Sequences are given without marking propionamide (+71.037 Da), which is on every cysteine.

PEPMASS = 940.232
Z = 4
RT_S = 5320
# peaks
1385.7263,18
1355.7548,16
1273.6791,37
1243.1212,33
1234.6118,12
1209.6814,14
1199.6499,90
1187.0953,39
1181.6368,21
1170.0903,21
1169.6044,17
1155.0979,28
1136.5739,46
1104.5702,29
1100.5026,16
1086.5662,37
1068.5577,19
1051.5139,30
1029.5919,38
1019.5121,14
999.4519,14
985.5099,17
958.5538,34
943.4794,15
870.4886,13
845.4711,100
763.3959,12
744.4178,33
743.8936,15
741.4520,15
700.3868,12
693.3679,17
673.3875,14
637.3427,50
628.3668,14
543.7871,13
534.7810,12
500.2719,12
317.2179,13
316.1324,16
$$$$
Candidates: {"LGSELKLEDTLWTGLTDTHVQM[+15.9949]PM[+15.9949]AITAENLAVK": "firm, 99%"}
Mods: oxidation on M22 and oxidation on M24
Formula: C164H269N41O55S2
Calculated mass: 3756.8954 Da
Explained intensity: 92%
Backbone bonds with an ion: 19 of 33
Species: Bos taurus
Order not shown by the fragments: L1-L5, G14-L15, T16-D17, T18-Q21, P23-M24, E29-L31, A32-K34
Peak identities:
* 316.1324 = internal PM[+15.9949]A
* 317.2179 = y(3)
* 500.2719 = b(5)
* 534.7810 = b(10)-H2O²⁺
* 543.7871 = b(10)²⁺
* 628.3668 = b(6)
* 637.3427 = y(12)²⁺
* 673.3875 = y(6)
* 693.3679 = b(12)²⁺
* 741.4520 = b(7)
* 743.8936 = b(13)²⁺
* 744.4178 = y(7)
* 763.3959 = b(14)-H2O²⁺
* 845.4711 = y(8)
* 870.4886 = b(8)
* 943.4794 = y(17)²⁺
* 958.5538 = y(9)
* 985.5099 = b(9)
* 1019.5121 = y(19)-CH4SO²⁺
* 1029.5919 = y(10)
* 1051.5139 = y(19)²⁺
* 1068.5577 = b(10)-H2O
* 1086.5662 = b(10)
* 1104.5702 = y(21)-CH4SO²⁺
* 1136.5739 = y(21)²⁺
* 1155.0979 = y(22)-CH4SO²⁺
* 1169.6044 = b(21)²⁺
* 1181.6368 = b(11)-H2O
* 1187.0953 = y(22)²⁺
* 1199.6499 = b(11)
* 1209.6814 = y(12)-CH4SO
* 1234.6118 = b(22)-NH3²⁺
* 1243.1212 = b(22)²⁺
* 1273.6791 = y(12)
* 1385.7263 = b(12)

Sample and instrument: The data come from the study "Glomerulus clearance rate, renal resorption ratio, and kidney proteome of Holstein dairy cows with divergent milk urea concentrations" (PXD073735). Taxonomy: Bos taurus. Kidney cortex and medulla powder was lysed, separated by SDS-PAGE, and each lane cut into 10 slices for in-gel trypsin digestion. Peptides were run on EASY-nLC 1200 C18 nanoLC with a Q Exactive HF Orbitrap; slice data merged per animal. Sample details: strain: German Holstein; material: kidney cortex and medulla; medium: total mixed ration, 15% crude protein. The proteins had been digested by trypsin. Analysis was carried out on Q Exactive HF.